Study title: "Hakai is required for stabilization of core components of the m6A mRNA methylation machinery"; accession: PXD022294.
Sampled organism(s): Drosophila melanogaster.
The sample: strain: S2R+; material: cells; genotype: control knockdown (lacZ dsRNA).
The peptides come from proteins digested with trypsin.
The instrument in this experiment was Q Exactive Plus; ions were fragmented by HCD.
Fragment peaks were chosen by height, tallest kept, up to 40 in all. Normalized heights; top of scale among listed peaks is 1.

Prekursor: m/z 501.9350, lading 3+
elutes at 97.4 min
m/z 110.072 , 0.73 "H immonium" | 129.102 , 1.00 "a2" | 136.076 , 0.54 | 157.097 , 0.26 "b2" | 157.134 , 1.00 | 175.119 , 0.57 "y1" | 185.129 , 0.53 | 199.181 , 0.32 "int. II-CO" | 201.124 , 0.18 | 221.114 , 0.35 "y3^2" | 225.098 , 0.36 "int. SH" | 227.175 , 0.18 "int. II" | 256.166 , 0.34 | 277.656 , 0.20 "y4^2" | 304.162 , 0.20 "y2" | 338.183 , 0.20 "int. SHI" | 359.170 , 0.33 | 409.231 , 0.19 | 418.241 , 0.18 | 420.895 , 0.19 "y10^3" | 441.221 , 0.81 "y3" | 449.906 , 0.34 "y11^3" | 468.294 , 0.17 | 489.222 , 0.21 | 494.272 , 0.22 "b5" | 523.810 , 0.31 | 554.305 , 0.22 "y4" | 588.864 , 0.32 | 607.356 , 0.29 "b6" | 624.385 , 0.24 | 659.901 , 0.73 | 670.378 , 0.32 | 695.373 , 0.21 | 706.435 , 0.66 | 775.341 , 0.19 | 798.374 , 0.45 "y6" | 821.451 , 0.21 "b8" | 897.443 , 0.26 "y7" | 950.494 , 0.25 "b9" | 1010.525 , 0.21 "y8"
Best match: GVSHIIVDEIHER
Estimated confidence: high
Next best: none
Chemical formula: C65H106N20O21; Theoretical neutral mass: 1502.7841 Da; Precursor error: -0.6 ppm; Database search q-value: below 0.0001; Protein: Dosage compensation regulator mle (mle, P24785); Position in protein: 500-512; Taxon: Drosophila melanogaster; Precursor neutral mass: 1502.783 Da; Residues the ladder does not order: G1-V2, H4-I5